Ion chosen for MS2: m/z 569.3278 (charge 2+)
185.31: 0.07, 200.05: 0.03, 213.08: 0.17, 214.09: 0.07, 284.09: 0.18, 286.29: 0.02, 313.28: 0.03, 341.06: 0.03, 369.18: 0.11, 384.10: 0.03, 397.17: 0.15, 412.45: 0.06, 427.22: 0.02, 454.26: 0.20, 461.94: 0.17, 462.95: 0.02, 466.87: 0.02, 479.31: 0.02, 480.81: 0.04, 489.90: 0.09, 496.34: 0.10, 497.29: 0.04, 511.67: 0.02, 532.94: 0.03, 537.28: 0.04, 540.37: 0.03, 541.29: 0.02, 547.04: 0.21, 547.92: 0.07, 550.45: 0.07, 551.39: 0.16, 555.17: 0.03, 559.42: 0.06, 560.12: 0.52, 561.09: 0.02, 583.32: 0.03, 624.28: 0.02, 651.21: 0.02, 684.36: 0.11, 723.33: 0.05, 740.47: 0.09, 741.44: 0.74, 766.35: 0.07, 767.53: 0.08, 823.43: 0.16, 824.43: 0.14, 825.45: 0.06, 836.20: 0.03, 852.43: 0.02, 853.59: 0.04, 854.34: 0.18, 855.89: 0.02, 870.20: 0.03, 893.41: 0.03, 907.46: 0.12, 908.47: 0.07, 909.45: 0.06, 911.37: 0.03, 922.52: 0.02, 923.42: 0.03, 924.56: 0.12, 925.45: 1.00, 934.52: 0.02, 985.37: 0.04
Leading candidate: IVAIGTSDLDK(+6) (prob. 99%)
PTMs: a heavy SILAC label on K11; Explained intensity: 60%; Bond coverage: 7 of 10; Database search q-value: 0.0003; Protein: Glutamate--cysteine ligase regulatory subunit (Gclm, O09172); Position in protein: 159-169; Taxon: Mus musculus; Neutral mass: 1136.641 Da
Fragment assignments:
185.31: 0.07 = n/a, 200.05: 0.03 = n/a, 213.08: 0.17 = b2, 214.09: 0.07 = n/a, 284.09: 0.18 = b3, 286.29: 0.02 = n/a, 313.28: 0.03 = n/a, 341.06: 0.03 = n/a, 369.18: 0.11 = a4, 384.10: 0.03 = n/a, 397.17: 0.15 = b4, 412.45: 0.06 = n/a, 427.22: 0.02 = n/a, 454.26: 0.20 = b5, 461.94: 0.17 = n/a, 462.95: 0.02 = n/a, 466.87: 0.02 = n/a, 479.31: 0.02 = n/a, 480.81: 0.04 = n/a, 489.90: 0.09 = n/a, 496.34: 0.10 = y4, 497.29: 0.04 = y4 13C, 511.67: 0.02 = n/a, 532.94: 0.03 = n/a, 537.28: 0.04 = b6-H2O, 540.37: 0.03 = n/a, 541.29: 0.02 = n/a, 547.04: 0.21 = n/a, 547.92: 0.07 = n/a, 550.45: 0.07 = n/a, 551.39: 0.16 = n/a, 555.17: 0.03 = b6, 559.42: 0.06 = n/a, 560.12: 0.52 = parent-H2O²⁺, 561.09: 0.02 = n/a, 583.32: 0.03 = y5, 624.28: 0.02 = b7-H2O, 651.21: 0.02 = n/a, 684.36: 0.11 = y6, 723.33: 0.05 = y7-H2O, 740.47: 0.09 = n/a, 741.44: 0.74 = y7, 766.35: 0.07 = n/a, 767.53: 0.08 = n/a, 823.43: 0.16 = n/a, 824.43: 0.14 = n/a, 825.45: 0.06 = n/a, 836.20: 0.03 = n/a, 852.43: 0.02 = b9-H2O, 853.59: 0.04 = n/a, 854.34: 0.18 = y8, 855.89: 0.02 = n/a, 870.20: 0.03 = n/a, 893.41: 0.03 = n/a, 907.46: 0.12 = y9-H2O, 908.47: 0.07 = n/a, 909.45: 0.06 = n/a, 911.37: 0.03 = n/a, 922.52: 0.02 = n/a, 923.42: 0.03 = n/a, 924.56: 0.12 = n/a, 925.45: 1.00 = y9, 934.52: 0.02 = n/a, 985.37: 0.04 = b10

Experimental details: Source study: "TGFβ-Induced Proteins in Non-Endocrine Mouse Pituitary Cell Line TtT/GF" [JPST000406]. Species sampled: Mus musculus. Recorded for this sample: strain: TtT/GF; material: cultured cells; silac mix: vehicle (light) and SB431542 TGFβ receptor I inhibitor (heavy); fraction: fraction 3. Protein cleavage by trypsin. For these measurements the instrument was LTQ Orbitrap. The fragment scans are low resolution (about ±0.5 m/z).